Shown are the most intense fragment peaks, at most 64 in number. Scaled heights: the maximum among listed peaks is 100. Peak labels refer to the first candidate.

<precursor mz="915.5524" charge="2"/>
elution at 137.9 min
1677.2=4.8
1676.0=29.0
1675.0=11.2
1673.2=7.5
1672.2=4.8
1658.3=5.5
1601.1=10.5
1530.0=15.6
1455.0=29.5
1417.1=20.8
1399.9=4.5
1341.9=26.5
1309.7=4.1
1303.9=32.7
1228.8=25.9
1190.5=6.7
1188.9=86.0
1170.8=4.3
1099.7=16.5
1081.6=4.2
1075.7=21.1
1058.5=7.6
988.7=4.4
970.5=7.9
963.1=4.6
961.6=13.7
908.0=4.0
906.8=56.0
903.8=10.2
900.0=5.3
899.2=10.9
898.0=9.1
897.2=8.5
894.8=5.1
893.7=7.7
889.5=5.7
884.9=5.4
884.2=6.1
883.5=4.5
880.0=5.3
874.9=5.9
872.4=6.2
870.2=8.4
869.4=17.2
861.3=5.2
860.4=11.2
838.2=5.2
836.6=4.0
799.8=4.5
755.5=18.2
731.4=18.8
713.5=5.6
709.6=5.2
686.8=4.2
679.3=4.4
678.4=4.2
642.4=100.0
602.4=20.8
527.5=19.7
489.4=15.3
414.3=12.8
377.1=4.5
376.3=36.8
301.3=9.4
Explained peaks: 376.3: y1 +K[+229.1629], 489.4: y2 +I, 602.4: y3 +L, 731.4: y4 +E, 860.4: y5 +E, 961.6: y6 +T, 1075.7: y7 +N, 1188.9: y8 +L, 1303.9: y9 +D, 1417.1: y10 +L, 1530.0: y11 +L, 301.3: b1 +[+229.1629]-A, 414.3: b2 +L, 527.5: b3 +L, 642.4: b4 +D, 755.5: b5 +L, 869.4: b6 +N, 970.5: b7 +T, 1099.7: b8 +E, 1228.8: b9 +E, 1341.9: b10 +L, 1455.0: b11 +I, 713.5: y4-H2O, 1058.5: y7-NH3, 1170.8: y8-H2O, 1399.9: y10-NH3, 1081.6: b8-H2O, 906.8: parent-H2O++, 377.1: y1 M+1, 861.3: y5 M+1
Peptide matches: {"[+229.1629]-ALLDLNTEELIK[+229.1629]": 0.99}
Modifications: a TMT 6/10/11-plex tag on the N-terminus and a TMT 6/10/11-plex tag on K12; Calculated mass: 1829.0916 Da; Error: -0.7 ppm; Matched intensity: 74%; Cleavages seen: 11 of 11; Protein: 40S ribosomal protein S15-3 (PAPYR_5395, A0ABQ8UHZ8); Stretches of unproven order: none

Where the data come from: Organism of origin: Paratrimastix pyriformis. Conditions of this sample: material: cells; tmt channels: differential centrifugation subcellular fractions (LOPIT). Enzyme used for proteolysis: trypsin. The measurements used Orbitrap Fusion as the mass spectrometer and CID for fragmentation. Fragment masses are of low resolution, good to about 0.5 m/z.